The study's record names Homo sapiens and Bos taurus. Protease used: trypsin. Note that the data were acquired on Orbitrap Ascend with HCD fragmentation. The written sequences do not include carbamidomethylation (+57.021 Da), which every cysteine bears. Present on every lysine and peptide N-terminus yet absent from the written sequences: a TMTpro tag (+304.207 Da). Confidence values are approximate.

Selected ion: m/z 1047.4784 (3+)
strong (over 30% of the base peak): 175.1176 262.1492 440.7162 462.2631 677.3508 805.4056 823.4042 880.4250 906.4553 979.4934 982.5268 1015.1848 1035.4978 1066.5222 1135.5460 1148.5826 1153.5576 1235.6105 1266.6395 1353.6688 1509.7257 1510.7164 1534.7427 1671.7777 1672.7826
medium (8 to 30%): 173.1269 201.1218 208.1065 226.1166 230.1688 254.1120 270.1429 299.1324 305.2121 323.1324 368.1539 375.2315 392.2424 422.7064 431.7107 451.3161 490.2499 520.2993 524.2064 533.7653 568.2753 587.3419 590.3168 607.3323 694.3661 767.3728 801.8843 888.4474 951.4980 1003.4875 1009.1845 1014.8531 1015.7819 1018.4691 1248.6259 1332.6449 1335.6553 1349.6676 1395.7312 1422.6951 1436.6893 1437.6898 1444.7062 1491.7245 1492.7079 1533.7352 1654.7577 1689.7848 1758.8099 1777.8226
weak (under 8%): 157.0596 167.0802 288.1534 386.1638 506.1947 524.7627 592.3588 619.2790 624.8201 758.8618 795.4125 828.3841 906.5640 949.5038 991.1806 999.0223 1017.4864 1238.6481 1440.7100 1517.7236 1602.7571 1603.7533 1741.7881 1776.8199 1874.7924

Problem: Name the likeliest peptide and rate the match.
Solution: SQSSEGVSSLSSS[Phospho]PSNSLETQSQSLSR
ID confidence: 0.98

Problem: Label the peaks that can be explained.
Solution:
173.1269: internal SL-CO
175.1176: y_1
201.1218: internal SL
262.1492: y_2
270.1429: internal SSL-H2O
288.1534: internal SSL
299.1324: internal PSN
305.2121: intact tag
375.2315: y_3
386.1638: internal PSNS
392.2424: b_1
462.2631: y_4
520.2993: b_2
590.3168: y_5
607.3323: b_3
677.3508: y_6
694.3661: b_4
758.8618: y_14-NH3 2+
767.3728: y_14 2+
795.4125: a_5
801.8843: y_15-H3PO4 2+
805.4056: y_7
823.4042: b_5
880.4250: b_6
888.4474: y_8-H2O
906.4553: y_8
951.4980: a_7
979.4934: b_7
1017.4864: y_9-H2O
1018.4691: y_9-NH3
1035.4978: y_9
1066.5222: b_8
1135.5460: b_9-H2O
1148.5826: y_10
1153.5576: b_9
1235.6105: y_11
1238.6481: a_10
1248.6259: b_10-H2O
1266.6395: b_10
1335.6553: b_11-H2O
1353.6688: b_11
1422.6951: b_12-H2O
1436.6893: y_13
1437.6898: y_13 isotope
1440.7100: b_12
1509.7257: b_13-H3PO4
1510.7164: b_13-H3PO4 isotope
1533.7352: y_14
1534.7427: y_14 isotope
1602.7571: y_15-H3PO4
1603.7533: y_15-H3PO4 isotope
1689.7848: y_16-H3PO4
1776.8199: y_17-H3PO4
1777.8226: y_17-H3PO4 isotope
1874.7924: y_17